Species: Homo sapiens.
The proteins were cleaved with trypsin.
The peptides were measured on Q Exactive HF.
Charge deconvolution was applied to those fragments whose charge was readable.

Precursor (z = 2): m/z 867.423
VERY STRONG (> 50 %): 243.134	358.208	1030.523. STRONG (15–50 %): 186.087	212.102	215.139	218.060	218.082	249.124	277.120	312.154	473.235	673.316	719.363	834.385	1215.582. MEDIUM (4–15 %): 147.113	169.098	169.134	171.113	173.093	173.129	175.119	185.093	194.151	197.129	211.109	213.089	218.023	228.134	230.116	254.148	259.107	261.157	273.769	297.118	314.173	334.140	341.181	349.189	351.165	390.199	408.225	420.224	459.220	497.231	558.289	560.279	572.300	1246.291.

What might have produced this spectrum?
IEFEGQPVDFVDPNK
How sure: 99%
Could also be: none close

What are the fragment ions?
147.113 [y1] | 169.134 [internal PV-CO] | 185.093 [internal DP-CO] | 186.087 [internal GQ] | 197.129 [internal PV] | 212.102 [internal PN] | 213.089 [internal DP] | 215.139 [a2] | 243.134 [b2] | 249.124 [internal EF-CO] | 259.107 [internal EF-H2O] | 261.157 [y2] | 277.120 [internal EF] | 312.154 [internal PVD] | 334.140 [internal FEG] | 341.181 [y3-NH3] | 358.208 [y3] | 390.199 [b3] | 459.220 [internal PVDF] | 473.235 [y4] | 558.289 [internal PVDFV] | 572.300 [y5] | 673.316 [internal PVDFVD] | 719.363 [y6] | 834.385 [y7] | 1030.523 [y9] | 1215.582 [y11]

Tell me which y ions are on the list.
y1, y2, y3, y4, y5, y6, y7, y9 and y11.

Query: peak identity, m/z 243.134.
Assignment for m/z 243.134: b2, i.e. the first 2 residues (IE), charge 1+.

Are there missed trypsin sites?
Zero.